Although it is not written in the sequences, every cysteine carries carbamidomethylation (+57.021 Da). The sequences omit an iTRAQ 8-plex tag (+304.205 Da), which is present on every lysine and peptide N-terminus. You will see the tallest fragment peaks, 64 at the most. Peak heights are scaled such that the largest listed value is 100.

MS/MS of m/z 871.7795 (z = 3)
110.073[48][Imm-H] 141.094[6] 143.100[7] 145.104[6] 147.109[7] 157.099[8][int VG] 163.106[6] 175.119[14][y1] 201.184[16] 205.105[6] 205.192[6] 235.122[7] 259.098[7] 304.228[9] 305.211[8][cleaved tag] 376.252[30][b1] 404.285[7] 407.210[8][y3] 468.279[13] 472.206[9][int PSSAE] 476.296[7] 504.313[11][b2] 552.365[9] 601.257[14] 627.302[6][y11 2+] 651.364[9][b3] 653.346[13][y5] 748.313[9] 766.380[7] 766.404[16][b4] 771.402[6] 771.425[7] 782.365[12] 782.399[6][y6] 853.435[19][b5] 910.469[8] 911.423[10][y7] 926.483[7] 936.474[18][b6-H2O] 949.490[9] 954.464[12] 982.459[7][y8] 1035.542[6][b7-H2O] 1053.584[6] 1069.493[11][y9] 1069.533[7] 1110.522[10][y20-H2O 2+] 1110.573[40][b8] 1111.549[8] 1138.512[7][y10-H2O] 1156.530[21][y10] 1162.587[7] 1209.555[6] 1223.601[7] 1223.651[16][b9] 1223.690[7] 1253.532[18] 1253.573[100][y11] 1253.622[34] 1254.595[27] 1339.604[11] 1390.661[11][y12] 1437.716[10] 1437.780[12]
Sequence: AQFDSTVGIHPSSAEEFVTMR
Chance of being right: 99%
Not ruled out: n/a
Elemental formula: C107[13C]7H177N30[15N]O37S
Intensity explained: 56%
Observed mass: 2612.317 Da
Order taken from the database: T6-G8, F17-V18, T19-M20

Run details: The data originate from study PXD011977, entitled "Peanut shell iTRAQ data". The analysed material came from Arachis hypogaea. Sample conditions: run type: fraction series; material: shell; extract: high-pH reversed-phase peptide fraction; itraq channels: mixed treatment conditions. Enzymatic digestion was performed using trypsin. Instrument | TripleTOF 5600.